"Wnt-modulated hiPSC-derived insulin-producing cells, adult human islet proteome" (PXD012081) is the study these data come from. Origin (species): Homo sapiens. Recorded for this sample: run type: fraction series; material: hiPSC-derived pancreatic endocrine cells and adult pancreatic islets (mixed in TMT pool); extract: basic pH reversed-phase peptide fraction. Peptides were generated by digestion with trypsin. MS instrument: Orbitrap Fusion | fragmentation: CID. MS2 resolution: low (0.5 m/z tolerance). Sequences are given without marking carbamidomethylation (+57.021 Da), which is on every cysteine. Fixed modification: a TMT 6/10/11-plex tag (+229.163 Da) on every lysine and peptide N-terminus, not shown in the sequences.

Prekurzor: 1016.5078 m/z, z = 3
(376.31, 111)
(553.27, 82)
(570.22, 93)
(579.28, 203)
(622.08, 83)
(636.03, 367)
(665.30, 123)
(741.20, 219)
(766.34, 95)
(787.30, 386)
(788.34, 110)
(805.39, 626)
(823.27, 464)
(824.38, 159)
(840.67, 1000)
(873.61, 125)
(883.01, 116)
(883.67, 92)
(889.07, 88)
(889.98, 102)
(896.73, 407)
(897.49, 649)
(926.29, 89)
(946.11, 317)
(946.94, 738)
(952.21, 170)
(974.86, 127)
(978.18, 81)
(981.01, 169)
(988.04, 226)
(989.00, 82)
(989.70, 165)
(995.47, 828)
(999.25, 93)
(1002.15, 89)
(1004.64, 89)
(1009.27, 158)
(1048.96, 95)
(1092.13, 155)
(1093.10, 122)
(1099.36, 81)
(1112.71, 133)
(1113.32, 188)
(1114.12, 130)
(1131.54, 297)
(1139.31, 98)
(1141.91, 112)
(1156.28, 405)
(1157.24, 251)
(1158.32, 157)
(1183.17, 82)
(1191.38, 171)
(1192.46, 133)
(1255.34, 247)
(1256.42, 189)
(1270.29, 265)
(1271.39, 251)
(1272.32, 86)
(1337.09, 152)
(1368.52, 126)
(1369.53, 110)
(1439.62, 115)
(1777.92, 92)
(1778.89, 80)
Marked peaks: 376.31 (y1 +K), 665.30 (y3 +CE), 766.34 (y4 +T), 823.27 (y5 +G), 952.21 (y6 +E), 1009.27 (y7 +G), 1156.28 (y8 +M[+15.9949]), 1255.34 (y9 +V), 1368.52 (y10 +L), 1439.62 (y11 +A), 889.07 (y14++ +PLQ), 787.30 (b4), 579.28 (b8++), 1270.29 (b9 +L), 636.03 (b9++), 741.20 (b11++ +PL), 805.39 (b12++ +Q), 896.73 (b14++ +AL), 946.94 (b15++ +V), 1048.96 (b17++ +M[+15.9949]G), 1113.32 (b18++ +E), 1141.91 (b19++ +G), 622.08 (a3), 840.67 (y13++ or b13++), 1139.31 (b8-H2O or y8-NH3), 788.34 (b4 isotope), 824.38 (y5 isotope), 1256.42 (y9 isotope), 1271.39 (b9 isotope), 1369.53 (y10 isotope)
Interpretation: CYPHPGSELPLQALVM[+15.9949]GEGTCEK, probability 99%
Molecular formula: C126[13C]8H213N31[15N]2O41S3; Theoretical neutral mass: 3046.4968 Da; Matched intensity: 57%; From protein: Insulin-like growth factor-binding protein 2 (IGFBP2, P18065); Species: Homo sapiens; Measured neutral mass: 3046.502 Da; Stretches of unproven order: C1-H4, P5-E8, P10-L11, C21-E22